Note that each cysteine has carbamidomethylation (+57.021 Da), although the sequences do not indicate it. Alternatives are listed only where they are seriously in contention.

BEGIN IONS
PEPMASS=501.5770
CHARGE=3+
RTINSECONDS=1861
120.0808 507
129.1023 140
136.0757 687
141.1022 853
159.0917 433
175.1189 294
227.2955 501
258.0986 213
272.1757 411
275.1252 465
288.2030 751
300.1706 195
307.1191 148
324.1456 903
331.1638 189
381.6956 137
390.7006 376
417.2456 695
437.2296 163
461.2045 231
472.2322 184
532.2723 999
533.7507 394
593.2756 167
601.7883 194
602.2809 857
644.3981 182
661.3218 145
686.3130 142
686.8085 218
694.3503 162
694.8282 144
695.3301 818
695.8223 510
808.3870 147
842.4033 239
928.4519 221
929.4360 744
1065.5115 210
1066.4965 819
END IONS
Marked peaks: 175.1189 -> y(1); 288.2030 -> y(2); 417.2456 -> y(3); 532.2723 -> y(4); 661.3218 -> y(5); 331.1638 -> y(5)²⁺; 842.4033 -> b(6); 159.0917 -> Imm-W
Peptide call: RM(ox)KWHSEDEIR - 0.99
Formula: C63H99N21O20S | Theoretical neutral mass: 1501.7096 Da | Precursor mass error: -0.3 ppm | Bonds covered: 5 of 10 | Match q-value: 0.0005 | Protein's organism: Homo sapiens | Order not shown by the fragments: R1-S6
Likely interfering peptide: IWHHSFYNELR/3 at m/z 501.25, with 300.1706 -> b(2); 437.2296 -> b(3); 694.3503 -> y(5); 808.3870 -> b(6); 928.4519 -> y(7); 1065.5115 -> y(8)

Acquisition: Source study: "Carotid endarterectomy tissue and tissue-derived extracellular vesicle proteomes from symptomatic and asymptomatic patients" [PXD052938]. The sample material stems from Homo sapiens. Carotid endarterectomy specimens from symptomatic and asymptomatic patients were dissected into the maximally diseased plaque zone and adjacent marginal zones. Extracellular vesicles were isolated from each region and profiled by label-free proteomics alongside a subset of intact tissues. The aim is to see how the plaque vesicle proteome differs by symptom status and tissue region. Protease used: trypsin. For these measurements the instrument was Orbitrap Exploris 480 and fragmentation was done by HCD.